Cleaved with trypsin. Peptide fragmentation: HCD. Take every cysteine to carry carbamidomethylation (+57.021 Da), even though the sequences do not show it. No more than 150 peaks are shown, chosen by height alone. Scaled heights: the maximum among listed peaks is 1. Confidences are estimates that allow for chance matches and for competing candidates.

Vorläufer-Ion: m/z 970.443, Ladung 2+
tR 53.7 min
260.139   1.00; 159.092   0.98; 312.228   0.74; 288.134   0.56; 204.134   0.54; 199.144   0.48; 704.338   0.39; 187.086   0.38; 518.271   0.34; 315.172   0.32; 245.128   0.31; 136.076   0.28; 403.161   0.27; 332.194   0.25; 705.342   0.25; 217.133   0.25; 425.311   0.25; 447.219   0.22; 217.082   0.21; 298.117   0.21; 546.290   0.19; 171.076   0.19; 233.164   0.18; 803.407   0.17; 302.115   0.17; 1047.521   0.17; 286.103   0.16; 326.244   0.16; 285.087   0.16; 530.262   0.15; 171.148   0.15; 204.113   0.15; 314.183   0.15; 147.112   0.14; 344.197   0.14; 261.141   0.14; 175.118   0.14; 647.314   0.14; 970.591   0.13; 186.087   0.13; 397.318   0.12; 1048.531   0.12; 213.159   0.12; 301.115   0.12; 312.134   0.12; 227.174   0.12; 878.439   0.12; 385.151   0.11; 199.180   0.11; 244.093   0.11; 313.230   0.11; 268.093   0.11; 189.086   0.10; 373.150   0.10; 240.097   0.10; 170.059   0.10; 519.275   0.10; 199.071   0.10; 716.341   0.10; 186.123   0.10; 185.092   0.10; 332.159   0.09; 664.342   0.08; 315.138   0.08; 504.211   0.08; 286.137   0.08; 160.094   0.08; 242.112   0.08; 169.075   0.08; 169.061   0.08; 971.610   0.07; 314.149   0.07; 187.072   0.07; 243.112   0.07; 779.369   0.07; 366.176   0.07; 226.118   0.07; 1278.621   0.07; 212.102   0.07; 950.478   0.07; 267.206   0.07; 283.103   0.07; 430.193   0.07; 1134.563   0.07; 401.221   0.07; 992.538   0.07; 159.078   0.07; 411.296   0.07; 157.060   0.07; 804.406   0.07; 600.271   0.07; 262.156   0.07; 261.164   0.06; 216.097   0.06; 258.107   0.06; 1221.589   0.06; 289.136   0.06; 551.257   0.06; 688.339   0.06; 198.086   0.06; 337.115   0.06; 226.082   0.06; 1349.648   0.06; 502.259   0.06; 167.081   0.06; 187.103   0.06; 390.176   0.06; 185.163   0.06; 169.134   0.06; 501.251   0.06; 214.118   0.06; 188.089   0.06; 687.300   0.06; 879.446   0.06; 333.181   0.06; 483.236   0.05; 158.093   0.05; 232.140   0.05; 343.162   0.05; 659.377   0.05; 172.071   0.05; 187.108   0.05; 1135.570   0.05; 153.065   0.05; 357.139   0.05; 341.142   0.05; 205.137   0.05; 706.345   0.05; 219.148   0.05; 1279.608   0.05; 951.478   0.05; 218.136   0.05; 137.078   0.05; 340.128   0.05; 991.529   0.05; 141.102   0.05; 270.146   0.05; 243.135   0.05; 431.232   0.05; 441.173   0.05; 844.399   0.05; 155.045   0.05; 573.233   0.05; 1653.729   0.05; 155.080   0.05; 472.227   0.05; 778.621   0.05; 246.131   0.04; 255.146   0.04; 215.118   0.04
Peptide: TWDTSAGSSPFVGEWQGK
Match probability: 0.99
Mods: none
Theoretical neutral mass: 1938.8748 Da
Share of listed intensity explained: 43%
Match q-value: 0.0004
Labelled peaks:
y1 147.11
y2 204.13
y3 332.19
y4 518.27
y5 647.31
y6 704.34
y7 803.41
y8 950.48
y9 1047.52
y10 1134.56
y11 1221.59
y12 1278.62
y13 1349.65
b2 288.13
b3 403.16
b4 504.21
y2-H2O 186.12
y2-NH3 187.11
y3-H2O 314.18
y3-NH3 315.17
y4-NH3 501.25
y6-NH3 687.30
b3-H2O 385.15
b5-H2O 573.23
a2 260.14
int SAG-H2O 198.09
int SAG 216.10
int VGE 286.14
int SPF-H2O 314.15
int SPF 332.16
int PFV 344.20
int GEW 373.15
int PFVG 401.22
int SPFV 431.23
int PFVGE 530.26
int PFVGEW 716.34
imm W 159.09
imm W iso1 160.09
y2 iso1 205.14
a2 iso1 261.14
b2 iso1 289.14
y4 iso1 519.28
y6 iso1 705.34
y6 iso2 706.35
y7 iso1 804.41
y8 iso1 951.48
y9 iso1 1048.53
y10 iso1 1135.57